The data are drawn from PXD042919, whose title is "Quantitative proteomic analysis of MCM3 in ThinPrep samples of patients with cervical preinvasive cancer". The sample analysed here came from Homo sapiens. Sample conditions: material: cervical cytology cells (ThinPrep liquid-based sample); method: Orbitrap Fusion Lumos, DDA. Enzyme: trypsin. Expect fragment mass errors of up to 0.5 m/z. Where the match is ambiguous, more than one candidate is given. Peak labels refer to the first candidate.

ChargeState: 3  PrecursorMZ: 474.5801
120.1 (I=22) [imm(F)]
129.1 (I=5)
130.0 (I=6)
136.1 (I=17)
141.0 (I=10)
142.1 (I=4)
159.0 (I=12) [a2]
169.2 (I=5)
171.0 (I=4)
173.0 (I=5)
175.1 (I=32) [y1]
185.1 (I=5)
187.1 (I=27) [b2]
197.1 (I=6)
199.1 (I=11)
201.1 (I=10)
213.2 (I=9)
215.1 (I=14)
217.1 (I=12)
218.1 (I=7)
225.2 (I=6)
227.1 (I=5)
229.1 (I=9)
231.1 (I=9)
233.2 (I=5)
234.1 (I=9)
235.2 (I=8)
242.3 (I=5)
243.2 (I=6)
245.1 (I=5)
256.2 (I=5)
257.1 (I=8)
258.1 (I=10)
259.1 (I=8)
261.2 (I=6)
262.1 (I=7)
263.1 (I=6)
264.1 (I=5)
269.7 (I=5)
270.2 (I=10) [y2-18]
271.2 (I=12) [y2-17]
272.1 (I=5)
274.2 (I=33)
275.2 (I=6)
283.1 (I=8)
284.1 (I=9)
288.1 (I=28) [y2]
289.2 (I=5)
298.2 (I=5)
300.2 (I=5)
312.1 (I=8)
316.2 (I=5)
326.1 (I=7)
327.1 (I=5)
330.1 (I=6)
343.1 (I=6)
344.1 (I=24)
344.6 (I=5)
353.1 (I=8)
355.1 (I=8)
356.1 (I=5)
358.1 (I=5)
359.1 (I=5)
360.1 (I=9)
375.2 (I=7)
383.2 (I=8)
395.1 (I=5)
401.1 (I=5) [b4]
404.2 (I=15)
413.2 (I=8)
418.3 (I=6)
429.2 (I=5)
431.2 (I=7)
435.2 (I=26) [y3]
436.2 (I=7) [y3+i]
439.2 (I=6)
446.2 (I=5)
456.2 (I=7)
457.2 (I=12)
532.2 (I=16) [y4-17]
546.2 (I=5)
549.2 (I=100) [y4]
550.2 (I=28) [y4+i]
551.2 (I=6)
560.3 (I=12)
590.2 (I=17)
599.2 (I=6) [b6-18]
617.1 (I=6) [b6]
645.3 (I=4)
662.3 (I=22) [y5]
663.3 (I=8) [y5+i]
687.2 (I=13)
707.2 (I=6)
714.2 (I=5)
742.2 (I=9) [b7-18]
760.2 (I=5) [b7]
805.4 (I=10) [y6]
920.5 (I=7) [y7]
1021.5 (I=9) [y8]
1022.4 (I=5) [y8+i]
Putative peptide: ADTLTDE[Methyl]INFLR
Posterior probability: 85%
Other contenders: something unlisted - 15%
Mods: methylation on E7; Calculated mass: 1420.7198 Da; Precursor mass error: -0.9 ppm; Matched intensity: 41%; Cleavages seen: 9 of 11; Observed mass: 1420.718 Da; Stretches of unproven order: A1-D2, T3-L4